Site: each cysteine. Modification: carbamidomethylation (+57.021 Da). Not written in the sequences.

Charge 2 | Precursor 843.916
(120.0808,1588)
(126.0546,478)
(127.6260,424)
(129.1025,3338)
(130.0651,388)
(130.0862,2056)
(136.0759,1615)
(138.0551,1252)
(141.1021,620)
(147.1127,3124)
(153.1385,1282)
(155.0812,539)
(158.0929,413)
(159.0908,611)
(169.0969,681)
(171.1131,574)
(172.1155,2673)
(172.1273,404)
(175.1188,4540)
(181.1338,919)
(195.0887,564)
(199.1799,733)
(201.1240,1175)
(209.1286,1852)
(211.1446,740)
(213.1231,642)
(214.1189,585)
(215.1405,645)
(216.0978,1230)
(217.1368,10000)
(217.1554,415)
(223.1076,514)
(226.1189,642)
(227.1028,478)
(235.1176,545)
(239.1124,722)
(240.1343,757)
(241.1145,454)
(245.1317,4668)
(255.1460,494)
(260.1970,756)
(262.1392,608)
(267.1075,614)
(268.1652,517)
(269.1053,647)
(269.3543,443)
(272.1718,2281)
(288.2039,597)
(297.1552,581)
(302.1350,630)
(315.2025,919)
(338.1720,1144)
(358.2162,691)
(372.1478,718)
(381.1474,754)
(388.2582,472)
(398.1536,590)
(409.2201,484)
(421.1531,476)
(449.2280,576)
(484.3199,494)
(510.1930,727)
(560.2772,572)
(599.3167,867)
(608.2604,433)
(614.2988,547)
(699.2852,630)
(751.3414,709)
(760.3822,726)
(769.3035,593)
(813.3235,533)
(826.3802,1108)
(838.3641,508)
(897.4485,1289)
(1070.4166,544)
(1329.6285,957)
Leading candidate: MLLSDVMHENEQLK (confidence 99%)
Backbone bonds with an ion: 8 of 13
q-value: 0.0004
Source protein: Trichohyalin-plectin-homology domain-containing protein (CHLRE_02g078550v5, A0A2K3E0E3)
Protein positions: 111-124
Organism: Chlamydomonas reinhardtii
Observed mass: 1685.817 Da
Annotation: 129.1025 -> y1-H2O+ | 130.0862 -> y1-NH3+ | 147.1127 -> y1+ | 217.1368 -> a2+ | 245.1317 -> b2+ | 260.1970 -> y2+ | 302.1350 -> int SDV | 358.2162 -> b3+ | 388.2582 -> y3+ | 398.1536 -> int MHE | 449.2280 -> y7++ | 510.1930 -> int HENE | 560.2772 -> b5+ | 760.3822 -> y6+ | 897.4485 -> y7+ | 1329.6285 -> y11+

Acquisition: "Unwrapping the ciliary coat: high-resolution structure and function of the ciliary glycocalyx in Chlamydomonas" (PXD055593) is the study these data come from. Species: Chlamydomonas reinhardtii. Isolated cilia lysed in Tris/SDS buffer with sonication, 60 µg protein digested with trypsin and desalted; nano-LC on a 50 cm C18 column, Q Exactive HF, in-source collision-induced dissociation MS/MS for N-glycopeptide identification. Sample details: strain: M32; genotype: wild type; material: isolated cilia. The digestion used trypsin. Instrument = Q Exactive HF; fragmentation = HCD.